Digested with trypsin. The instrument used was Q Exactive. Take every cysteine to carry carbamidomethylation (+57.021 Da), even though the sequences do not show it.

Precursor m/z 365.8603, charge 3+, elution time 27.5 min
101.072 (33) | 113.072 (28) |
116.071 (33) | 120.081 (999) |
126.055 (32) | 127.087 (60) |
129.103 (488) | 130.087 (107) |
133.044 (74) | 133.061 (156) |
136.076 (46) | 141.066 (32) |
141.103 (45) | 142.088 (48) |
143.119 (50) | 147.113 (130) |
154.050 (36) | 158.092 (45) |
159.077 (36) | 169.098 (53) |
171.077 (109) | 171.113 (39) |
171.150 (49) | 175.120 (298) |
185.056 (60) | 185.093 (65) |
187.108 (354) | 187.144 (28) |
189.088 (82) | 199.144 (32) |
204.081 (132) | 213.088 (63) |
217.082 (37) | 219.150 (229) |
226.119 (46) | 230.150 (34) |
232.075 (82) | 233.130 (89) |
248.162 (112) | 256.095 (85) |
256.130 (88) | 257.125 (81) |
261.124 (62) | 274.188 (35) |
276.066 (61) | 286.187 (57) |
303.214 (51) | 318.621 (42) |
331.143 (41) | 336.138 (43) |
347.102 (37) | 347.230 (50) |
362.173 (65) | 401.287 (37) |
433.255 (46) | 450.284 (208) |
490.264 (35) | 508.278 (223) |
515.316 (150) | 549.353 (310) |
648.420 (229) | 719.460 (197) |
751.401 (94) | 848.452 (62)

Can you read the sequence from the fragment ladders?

The precursor at m/z 365.8603, charge 3+, has a neutral mass of 1094.559 Da.

Starting from water plus a proton (19.018), the y series reads from the C-terminus:
y1 175.120: +156.102 = R
y2 303.214: +128.094 = K
y3 450.284: +147.070 = F
y4 549.353: +99.069 = V
y5 648.420: +99.067 = V
y6 719.460: +71.040 = A
Final y -> MH+: 376.11 = a gap, left open

Result: [376.11]AVVFKR, incomplete where a mass is shown.

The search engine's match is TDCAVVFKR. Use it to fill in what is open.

376.11 = TDC(cam) (calculated 376.105)
Total: 1094.554 Da calculated, 1094.559 Da from the precursor.

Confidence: 99%
Peak annotations:
m/z 120.08: Imm-F
m/z 133.04: Imm-C(cam)
m/z 158.09: y1-NH3
m/z 175.12: y1
m/z 189.09: a2
m/z 217.08: b2
m/z 286.19: y2-NH3
m/z 303.21: y2
m/z 331.14: internal CAV
m/z 347.10: internal DCA
m/z 433.26: y3-NH3
m/z 450.28: y3
m/z 549.35: y4
m/z 648.42: y5
m/z 719.46: y6